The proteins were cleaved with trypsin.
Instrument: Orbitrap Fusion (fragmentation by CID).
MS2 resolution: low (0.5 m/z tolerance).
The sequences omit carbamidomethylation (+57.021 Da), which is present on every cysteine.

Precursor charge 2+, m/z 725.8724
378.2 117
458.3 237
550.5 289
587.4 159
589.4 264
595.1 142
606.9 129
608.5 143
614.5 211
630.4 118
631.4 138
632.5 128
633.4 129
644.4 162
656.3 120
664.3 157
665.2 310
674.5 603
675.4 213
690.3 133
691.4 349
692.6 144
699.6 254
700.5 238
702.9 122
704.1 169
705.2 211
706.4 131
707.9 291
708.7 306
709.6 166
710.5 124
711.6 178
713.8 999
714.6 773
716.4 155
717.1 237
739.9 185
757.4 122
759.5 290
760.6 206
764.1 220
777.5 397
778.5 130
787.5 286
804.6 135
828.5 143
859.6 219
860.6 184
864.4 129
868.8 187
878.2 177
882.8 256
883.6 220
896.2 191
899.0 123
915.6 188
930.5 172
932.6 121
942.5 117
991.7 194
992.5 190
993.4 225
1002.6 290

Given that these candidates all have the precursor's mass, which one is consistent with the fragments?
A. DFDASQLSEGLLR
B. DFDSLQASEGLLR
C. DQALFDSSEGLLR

Answer: A
For the b and y ions, the match counts are 12 for A, 9 for B and 7 for C.

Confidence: high
Ions assigned: {"b3": 378.2, "y4": 458.3, "y5": 587.4, "b6": 664.3, "y6": 674.5, "y6 isotope": 675.4, "prec-H2O++": 717.1, "b7": 777.5, "b7 isotope": 778.5, "y7": 787.5, "b8": 864.4, "y8": 915.6, "b9": 993.4, "y9": 1002.6}